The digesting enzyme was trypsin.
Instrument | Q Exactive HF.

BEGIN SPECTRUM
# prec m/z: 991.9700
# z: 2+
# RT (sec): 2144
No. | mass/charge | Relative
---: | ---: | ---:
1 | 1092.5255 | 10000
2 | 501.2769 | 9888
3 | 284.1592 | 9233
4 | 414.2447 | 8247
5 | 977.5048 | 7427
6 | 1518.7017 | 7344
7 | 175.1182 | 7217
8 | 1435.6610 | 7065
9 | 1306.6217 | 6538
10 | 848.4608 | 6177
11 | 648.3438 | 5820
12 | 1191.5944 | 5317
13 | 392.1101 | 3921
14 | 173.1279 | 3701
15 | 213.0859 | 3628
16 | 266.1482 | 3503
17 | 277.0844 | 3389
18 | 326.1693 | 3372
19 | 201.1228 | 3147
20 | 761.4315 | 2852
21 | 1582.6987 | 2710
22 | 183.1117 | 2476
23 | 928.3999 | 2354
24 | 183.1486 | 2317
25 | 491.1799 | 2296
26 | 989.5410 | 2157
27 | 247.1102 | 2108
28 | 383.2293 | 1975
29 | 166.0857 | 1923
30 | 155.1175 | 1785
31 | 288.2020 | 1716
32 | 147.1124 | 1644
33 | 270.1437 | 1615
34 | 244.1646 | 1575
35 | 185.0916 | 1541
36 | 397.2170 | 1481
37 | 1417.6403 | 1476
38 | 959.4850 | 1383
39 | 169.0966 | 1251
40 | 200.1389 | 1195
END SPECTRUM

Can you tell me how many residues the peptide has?
18 residues.

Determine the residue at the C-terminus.
R, arginine.

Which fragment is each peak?
int. PA = 169.0966; a2 = 173.1279; y1 = 175.1182; b2-H2O = 183.1117; int. SP = 185.0916; b2 = 201.1228; int. VM[Oxidation] = 247.1102; int. M[Oxidation]E = 277.0844; b3-H2O = 284.1592; b4-H2O = 383.2293; int. M[Oxidation]ED = 392.1101; y4-NH3 = 397.2170; y4 = 414.2447; int. VM[Oxidation]ED = 491.1799; y5 = 501.2769; y6 = 648.3438; y7 = 761.4315; y8 = 848.4608; y9-H2O = 959.4850; y9 = 977.5048; y10 = 1092.5255; y11 = 1191.5944; y12 = 1306.6217; y13 = 1435.6610; y14-CH4SO = 1518.7017; y14 = 1582.6987

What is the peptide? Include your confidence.
ISTVM[Oxidation]EDVDESLFSPAAR
Assignment confidence: 99%
Next best: none close